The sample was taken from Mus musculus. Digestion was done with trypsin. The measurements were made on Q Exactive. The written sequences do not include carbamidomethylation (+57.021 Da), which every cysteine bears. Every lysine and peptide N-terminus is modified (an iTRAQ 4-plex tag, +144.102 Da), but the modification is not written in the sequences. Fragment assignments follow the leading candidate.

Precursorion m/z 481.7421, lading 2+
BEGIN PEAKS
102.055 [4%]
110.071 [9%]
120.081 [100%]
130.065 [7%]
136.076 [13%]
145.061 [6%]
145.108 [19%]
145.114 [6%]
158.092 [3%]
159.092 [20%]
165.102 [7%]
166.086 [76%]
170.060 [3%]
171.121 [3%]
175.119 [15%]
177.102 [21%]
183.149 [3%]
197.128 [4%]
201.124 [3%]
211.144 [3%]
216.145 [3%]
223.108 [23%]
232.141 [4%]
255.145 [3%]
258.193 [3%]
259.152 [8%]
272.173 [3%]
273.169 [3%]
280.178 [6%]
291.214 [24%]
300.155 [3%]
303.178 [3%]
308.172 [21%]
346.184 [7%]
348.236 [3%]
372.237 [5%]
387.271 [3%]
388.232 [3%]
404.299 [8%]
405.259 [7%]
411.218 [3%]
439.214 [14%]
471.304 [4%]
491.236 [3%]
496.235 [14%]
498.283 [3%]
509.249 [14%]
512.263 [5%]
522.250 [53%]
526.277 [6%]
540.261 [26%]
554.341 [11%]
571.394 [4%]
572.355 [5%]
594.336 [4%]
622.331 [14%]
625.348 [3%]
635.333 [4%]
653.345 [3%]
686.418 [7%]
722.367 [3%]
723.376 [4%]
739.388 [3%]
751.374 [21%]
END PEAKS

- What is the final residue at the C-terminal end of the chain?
  F, phenylalanine.

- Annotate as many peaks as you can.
  166.086 (y1 +F) | 223.108 (y2 +G) | 308.172 (b1 +Y) | 439.214 (b2 +M) | 540.261 (b3 +T) | 653.345 (b4 +I) | 522.250 (b3-H2O) | 635.333 (b4-H2O) | 722.367 (b5-H2O) | 280.178 (a1) | 411.218 (a2) | 512.263 (a3) | 625.348 (a4) | 145.061 (internal-SG) | 201.124 (internal-IS) | 120.081 (imm(F)) | 136.076 (imm(Y)) | 145.108 (whole tag)

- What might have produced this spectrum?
  1) YMTISGF (prob. 98%)

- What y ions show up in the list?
  y1 and y2.

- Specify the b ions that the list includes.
  b1, b2, b3 and b4.